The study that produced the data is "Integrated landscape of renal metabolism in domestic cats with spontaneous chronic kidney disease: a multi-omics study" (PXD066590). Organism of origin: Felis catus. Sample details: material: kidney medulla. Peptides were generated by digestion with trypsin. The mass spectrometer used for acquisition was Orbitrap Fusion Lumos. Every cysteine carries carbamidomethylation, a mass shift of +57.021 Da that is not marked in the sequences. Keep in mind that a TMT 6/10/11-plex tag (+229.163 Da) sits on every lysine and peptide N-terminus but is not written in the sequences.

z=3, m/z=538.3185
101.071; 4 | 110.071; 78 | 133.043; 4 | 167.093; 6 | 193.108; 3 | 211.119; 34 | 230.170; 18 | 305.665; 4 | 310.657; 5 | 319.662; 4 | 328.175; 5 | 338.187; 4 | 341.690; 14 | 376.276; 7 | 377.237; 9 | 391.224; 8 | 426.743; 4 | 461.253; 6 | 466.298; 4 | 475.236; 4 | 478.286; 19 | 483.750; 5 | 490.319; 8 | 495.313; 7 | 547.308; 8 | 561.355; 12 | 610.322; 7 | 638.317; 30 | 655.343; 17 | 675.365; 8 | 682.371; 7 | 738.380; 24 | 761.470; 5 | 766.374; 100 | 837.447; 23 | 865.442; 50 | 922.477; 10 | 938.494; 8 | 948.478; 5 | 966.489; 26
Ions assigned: [(110.071, "imm(H)"), (230.170, "tag ion"), (341.690, "b4 2+"), (376.276, "y1"), (391.224, "b5 2+"), (426.743, "b6 2+"), (461.253, "b7-H2O 2+"), (466.298, "b2"), (490.319, "y2"), (561.355, "y3"), (682.371, "b4"), (761.470, "y5")]
Ranked matches: {"VHSEVASLANK": "very high, 99%"}
Modifications: only the fixed ones | Elemental formula: C65[13C]8H123N17[15N]2O21 | Monoisotopic mass: 1611.9350 Da | Share of listed intensity explained: 28% | Backbone bonds with an ion: 7 of 10 | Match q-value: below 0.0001 | Organism: Felis catus | Precursor neutral mass: 1611.934 Da | Residues the ladder does not order: V1-H2, S3-E4, S7-L8